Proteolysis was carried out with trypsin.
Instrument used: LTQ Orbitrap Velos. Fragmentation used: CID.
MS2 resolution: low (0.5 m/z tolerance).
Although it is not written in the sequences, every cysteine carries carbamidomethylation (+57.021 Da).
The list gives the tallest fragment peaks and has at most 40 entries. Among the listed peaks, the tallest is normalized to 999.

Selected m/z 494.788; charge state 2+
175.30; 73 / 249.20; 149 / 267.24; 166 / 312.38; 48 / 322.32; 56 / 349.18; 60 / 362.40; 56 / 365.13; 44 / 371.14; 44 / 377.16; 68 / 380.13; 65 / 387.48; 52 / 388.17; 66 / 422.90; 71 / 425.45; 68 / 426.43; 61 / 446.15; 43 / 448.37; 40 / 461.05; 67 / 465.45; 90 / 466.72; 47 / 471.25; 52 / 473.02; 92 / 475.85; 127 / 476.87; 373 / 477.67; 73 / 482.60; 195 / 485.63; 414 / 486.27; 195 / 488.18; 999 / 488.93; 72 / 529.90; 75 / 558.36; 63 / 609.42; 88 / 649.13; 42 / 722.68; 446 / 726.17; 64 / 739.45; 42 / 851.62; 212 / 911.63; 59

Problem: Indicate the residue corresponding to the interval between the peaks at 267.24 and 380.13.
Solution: Peak-to-peak difference 112.89; matches leucine or isoleucine (L/I), residue mass 113.08.

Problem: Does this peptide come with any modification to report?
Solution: Modifications to report: none.

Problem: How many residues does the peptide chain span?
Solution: The peptide has 8 residues.

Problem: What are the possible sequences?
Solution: HELIALHR [99%]

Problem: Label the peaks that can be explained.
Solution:
ion	m/z
y1	175.30
y2	312.38
y3	425.45
y5	609.42
y6	722.68
y7	851.62
b2	267.24
b3	380.13
b2-H2O	249.20
b3-H2O	362.40
a4	465.45
prec-H2O++	485.63

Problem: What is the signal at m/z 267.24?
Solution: The ion b2 gives the peak at m/z 267.24; it corresponds to the first 2 residues (HE), charge 1+.

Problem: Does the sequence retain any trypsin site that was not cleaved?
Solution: No missed cleavages.

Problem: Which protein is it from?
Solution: lytic cellulose monooxygenase (C4-dehydrogenating) (BN1708_000864, A0A0G4M8S3), residues 181 to 188; it is shared, with other genes numbering 4.